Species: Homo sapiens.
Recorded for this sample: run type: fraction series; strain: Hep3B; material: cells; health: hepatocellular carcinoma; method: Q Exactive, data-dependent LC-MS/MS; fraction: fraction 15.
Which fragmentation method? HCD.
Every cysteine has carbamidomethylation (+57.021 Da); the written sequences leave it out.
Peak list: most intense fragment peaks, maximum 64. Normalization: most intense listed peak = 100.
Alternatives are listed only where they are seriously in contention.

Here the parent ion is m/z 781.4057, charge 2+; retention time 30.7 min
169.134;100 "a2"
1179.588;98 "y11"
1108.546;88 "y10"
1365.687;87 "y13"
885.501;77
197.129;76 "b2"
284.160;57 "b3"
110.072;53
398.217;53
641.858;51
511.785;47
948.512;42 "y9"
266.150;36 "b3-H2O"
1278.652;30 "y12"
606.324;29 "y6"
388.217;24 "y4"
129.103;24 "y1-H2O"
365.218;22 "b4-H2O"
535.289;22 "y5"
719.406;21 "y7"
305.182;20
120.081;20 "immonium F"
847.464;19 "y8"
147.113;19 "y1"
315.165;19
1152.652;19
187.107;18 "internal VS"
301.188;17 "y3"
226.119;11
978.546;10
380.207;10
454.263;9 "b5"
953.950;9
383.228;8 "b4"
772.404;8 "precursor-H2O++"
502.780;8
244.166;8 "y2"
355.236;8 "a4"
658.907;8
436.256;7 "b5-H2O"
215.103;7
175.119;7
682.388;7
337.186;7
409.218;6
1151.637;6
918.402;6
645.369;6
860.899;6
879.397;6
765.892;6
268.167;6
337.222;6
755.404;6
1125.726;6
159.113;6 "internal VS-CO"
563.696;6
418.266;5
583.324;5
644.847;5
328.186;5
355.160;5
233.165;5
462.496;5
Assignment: PVSVACTQLAFSGPK, probability 0.99
Molecular formula: C69H112N18O21S
Intensity explained: 63%
Backbone bonds with an ion: 13 of 14
Protein's organism: Homo sapiens
Neutral mass: 1560.797 Da
Order not fixed by the main ion series: P1-V2